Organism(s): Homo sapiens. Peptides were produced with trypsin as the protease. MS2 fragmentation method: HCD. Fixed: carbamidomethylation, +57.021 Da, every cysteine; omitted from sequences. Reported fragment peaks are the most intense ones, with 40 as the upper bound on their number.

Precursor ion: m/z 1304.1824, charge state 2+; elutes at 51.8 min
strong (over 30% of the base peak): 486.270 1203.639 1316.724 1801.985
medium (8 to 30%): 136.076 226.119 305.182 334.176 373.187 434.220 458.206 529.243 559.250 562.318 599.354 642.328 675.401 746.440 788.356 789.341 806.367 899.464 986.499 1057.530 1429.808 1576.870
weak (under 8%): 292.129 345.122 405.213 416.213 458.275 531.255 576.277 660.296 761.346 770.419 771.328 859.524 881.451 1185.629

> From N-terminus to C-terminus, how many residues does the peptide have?
24 amino acid residues.

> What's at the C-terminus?
Lysine, written K.

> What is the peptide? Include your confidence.
LGYAGNTEPQFIIPSCIAIKESAK [0.99]

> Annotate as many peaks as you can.
136.08 = Imm-Y; 226.12 = int(PQ); 292.13 = int(GYA); 305.18 = y3; 334.18 = b3; 345.12 = int(PSC); 373.19 = int(PQF); 405.21 = b4; 416.21 = y4-H2O; 434.22 = y4; 458.21 = int(IPSC); 486.27 = int(PQFI); 529.24 = int(PSCIA); 559.25 = b6-NH3; 562.32 = y5; 576.28 = b6; 599.35 = int(PQFII); 642.33 = int(PSCIAI); 660.30 = b7-NH3; 675.40 = y6; 746.44 = y7; 788.36 = b8-H2O; 789.34 = b8-NH3; 806.37 = b8; 859.52 = y8; 1185.63 = y11-H2O; 1203.64 = y11; 1316.72 = y12; 1429.81 = y13; 1576.87 = y14; 1801.99 = y16

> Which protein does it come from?
Actin-related protein 3 (ACTR3, P61158), residues 19 to 42.

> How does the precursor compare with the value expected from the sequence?
The expected m/z is 1304.1780, making the error +3.4 ppm.